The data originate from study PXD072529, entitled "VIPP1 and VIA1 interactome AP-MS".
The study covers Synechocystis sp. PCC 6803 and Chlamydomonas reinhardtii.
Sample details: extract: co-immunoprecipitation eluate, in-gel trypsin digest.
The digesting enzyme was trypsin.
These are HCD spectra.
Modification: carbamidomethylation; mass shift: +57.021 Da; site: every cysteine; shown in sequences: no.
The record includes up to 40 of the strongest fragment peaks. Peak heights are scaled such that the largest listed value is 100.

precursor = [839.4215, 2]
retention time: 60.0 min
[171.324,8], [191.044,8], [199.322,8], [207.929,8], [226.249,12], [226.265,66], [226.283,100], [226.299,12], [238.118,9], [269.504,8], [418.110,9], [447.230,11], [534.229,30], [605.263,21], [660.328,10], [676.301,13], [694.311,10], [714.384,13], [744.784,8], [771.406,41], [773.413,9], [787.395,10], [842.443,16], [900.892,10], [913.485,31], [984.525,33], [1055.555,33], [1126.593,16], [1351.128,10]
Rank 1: [-17.0265]-QQGPGTAAAAAGPAVAGSGR
Confidence: 90%
Modified residues: cyclisation to pyroglutamate on the N-terminus; Elemental formula: C69H112N24O25; Calculated mass: 1676.8230 Da; Error: +3.2 ppm; Backbone bonds with an ion: 8 of 19; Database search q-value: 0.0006; Precursor neutral mass: 1676.828 Da; Order taken from the database: Q1-T6, P13-V15, A16-R20
Peak annotations:
y9	771.406
y12	984.525
y13	1055.555
y11	913.485
b6-H2O	534.229
b7-H2O	605.263
y14	1126.593
y10	842.443
b8-H2O	676.301
y8	714.384
y5	447.230
b8	694.311